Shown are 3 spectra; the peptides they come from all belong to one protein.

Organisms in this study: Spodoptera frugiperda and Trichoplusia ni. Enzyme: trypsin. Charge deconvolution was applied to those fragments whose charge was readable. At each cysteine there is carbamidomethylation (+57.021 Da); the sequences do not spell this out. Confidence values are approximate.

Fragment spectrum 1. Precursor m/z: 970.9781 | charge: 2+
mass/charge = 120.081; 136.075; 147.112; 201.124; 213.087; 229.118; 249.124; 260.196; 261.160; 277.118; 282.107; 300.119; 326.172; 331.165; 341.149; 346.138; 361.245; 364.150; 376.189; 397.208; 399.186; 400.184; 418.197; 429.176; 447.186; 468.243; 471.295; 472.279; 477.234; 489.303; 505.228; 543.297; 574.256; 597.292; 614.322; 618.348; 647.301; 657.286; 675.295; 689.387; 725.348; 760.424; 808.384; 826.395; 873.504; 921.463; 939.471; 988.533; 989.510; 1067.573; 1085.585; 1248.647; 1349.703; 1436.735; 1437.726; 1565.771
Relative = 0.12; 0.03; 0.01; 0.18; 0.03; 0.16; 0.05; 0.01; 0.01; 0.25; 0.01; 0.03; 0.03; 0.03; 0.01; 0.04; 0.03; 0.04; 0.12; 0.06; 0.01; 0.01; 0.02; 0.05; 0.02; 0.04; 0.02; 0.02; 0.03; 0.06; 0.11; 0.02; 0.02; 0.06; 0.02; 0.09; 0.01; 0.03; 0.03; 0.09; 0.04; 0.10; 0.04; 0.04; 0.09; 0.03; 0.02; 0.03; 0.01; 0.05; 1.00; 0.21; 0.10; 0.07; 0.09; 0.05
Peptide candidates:
#1 DIFESTYPDLAAEQTLK - 0.99
Peak labels: 147.112 -> y1, 260.196 -> y2, 361.245 -> y3, 489.303 -> y4, 618.348 -> y5, 689.387 -> y6, 760.424 -> y7, 873.504 -> y8, 988.533 -> y9, 1085.585 -> y10, 543.297 -> y10++, 1248.647 -> y11, 1349.703 -> y12, 1436.735 -> y13, 1565.771 -> y14, 229.118 -> b2, 376.189 -> b3, 505.228 -> b4, 471.295 -> y4-H2O, 472.279 -> y4-NH3, 1067.573 -> y10-H2O, 574.256 -> b5-H2O, 675.295 -> b6-H2O, 201.124 -> a2, 477.234 -> a4, 213.087 -> internal-PD, 249.124 -> internal-FE-CO, 261.160 -> internal-IF, 277.118 -> internal-FE, 326.172 -> internal-PDL, 346.138 -> internal-FES-H2O, 364.150 -> internal-FES, 397.208 -> internal-PDLA, 400.184 -> internal-AAEQ, 468.243 -> internal-PDLAA, 597.292 -> internal-PDLAAE, 120.081 -> imm F, 136.075 -> imm Y, 1437.726 -> y13 13C

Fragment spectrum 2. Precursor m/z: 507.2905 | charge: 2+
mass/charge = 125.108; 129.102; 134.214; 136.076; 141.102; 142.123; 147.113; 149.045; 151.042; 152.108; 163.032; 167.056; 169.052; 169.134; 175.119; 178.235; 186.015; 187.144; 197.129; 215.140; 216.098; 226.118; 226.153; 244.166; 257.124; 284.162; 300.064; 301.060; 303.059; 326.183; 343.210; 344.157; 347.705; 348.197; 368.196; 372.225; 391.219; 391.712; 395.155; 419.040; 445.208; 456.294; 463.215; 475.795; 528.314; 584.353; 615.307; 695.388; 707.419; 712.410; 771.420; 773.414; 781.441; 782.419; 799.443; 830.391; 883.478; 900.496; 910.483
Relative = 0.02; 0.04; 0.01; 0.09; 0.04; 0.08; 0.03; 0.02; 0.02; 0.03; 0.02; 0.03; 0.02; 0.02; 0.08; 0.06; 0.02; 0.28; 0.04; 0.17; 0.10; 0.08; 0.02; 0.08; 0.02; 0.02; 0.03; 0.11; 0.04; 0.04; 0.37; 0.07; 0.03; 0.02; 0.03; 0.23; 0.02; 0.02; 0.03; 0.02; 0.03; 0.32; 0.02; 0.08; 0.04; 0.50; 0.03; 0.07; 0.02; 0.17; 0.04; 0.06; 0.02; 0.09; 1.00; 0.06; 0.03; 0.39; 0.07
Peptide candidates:
#1 LTSQQLPAR - 0.99
Peak labels: 175.119 -> y1, 343.210 -> y3, 456.294 -> y4, 584.353 -> y5, 712.410 -> y6, 799.443 -> y7, 900.496 -> y8, 215.140 -> b2, 326.183 -> y3-NH3, 695.388 -> y6-NH3, 348.197 -> y6-NH3++, 781.441 -> y7-H2O, 782.419 -> y7-NH3, 391.219 -> y7-H2O++, 391.712 -> y7-NH3++, 197.129 -> b2-H2O, 284.162 -> b3-H2O, 187.144 -> a2, 216.098 -> internal-SQ, 257.124 -> internal-QQ, 344.157 -> internal-SQQ, 445.208 -> internal-TSQQ

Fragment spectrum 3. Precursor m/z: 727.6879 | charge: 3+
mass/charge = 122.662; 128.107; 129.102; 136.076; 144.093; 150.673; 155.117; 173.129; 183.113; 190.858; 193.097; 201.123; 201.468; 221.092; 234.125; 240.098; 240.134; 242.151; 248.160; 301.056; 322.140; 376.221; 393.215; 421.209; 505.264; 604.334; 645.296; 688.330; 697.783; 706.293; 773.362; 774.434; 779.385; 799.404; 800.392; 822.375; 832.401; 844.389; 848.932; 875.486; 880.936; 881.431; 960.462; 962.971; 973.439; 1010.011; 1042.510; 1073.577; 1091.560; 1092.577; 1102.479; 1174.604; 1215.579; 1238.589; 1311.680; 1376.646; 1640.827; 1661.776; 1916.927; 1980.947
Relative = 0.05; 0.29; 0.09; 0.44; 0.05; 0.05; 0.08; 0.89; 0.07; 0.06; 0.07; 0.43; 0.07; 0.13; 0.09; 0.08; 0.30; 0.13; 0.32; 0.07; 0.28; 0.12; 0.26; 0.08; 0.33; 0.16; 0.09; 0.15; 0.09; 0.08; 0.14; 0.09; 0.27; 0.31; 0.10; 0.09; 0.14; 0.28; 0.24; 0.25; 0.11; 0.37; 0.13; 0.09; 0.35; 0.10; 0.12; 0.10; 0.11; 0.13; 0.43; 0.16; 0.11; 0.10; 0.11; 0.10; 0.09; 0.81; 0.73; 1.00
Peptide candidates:
#1 VTGYVSQAHM[Oxidation]TDTGIVEQTK - 0.99
Peak labels: 248.160 -> y2, 376.221 -> y3, 505.264 -> y4, 604.334 -> y5, 774.434 -> y7, 875.486 -> y8, 1091.560 -> y10, 1238.589 -> y11, 688.330 -> y12++, 1661.776 -> y15, 880.936 -> y16++, 1980.947 -> y18, 201.123 -> b2, 421.209 -> b4, 129.102 -> y1-H2O, 1174.604 -> y11-CH4SO, 822.375 -> y15-H2O++, 848.932 -> y16-CH4SO++, 1916.927 -> y18-CH4SO, 183.113 -> b2-H2O, 240.134 -> b3-H2O, 173.129 -> a2, 393.215 -> a4, 193.097 -> internal-GY-CO, 221.092 -> internal-GY, 322.140 -> internal-TGY, 136.076 -> imm Y

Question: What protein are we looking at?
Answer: rRNA biogenesis protein RRP5 (LOC113504910, A0A7E5WR43, Trichoplusia ni).

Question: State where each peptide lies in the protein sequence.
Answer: DIFESTYPDLAAEQTLK (325-341), VTGYVSQAHMTDTGIVEQTK (456-475), LTSQQLPAR (1191-1199).

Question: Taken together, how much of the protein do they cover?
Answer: They account for 46 of the protein's 1237 residues (4%).